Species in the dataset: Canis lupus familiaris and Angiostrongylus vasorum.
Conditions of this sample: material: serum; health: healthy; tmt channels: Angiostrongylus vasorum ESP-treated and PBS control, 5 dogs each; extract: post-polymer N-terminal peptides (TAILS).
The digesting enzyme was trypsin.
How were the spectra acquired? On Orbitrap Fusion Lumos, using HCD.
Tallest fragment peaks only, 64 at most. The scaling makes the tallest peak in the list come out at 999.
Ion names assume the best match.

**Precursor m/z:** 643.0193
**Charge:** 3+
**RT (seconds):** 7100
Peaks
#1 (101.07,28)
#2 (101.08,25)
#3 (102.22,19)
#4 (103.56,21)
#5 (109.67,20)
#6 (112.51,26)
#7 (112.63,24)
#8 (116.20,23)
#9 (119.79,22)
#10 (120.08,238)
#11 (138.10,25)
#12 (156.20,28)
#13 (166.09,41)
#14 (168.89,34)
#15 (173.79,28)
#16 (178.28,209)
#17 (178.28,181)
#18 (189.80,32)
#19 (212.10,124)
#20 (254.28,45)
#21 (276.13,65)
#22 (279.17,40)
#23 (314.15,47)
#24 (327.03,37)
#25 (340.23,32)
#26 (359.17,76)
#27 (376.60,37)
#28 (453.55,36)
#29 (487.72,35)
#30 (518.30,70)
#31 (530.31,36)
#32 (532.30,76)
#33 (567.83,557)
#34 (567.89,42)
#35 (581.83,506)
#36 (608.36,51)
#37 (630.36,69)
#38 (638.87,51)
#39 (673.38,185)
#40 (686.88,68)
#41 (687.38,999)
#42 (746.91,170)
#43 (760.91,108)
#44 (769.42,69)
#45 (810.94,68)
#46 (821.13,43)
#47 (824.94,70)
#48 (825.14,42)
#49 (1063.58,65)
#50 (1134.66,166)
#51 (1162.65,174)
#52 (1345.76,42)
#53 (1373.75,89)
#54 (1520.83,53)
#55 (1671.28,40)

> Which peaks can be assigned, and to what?
mz,ion
166.09,y1
279.17,y2
1063.58,b8
532.30,b8^2
1162.65,b9
581.83,b9^2
630.36,b10^2
1373.75,b11
687.38,b11^2
760.91,b12^2
824.94,b13^2
1134.66,a9
1345.76,a11
212.10,int. PN
276.13,int. FQ
359.17,int. PNF
101.07,Imm-Q
120.08,Imm-F

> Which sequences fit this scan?
(+229.16)-YVRPGGGFVPNFQLF (0.99)

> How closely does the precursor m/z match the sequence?
The deviation from the calculated m/z of 643.0191 is +0.3 ppm.

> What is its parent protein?
Glutathione peroxidase (GPX3, A0A8C0RBQ1, Canis lupus), residues 120 to 134.

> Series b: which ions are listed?
b8, b9, b10, b11, b12 and b13.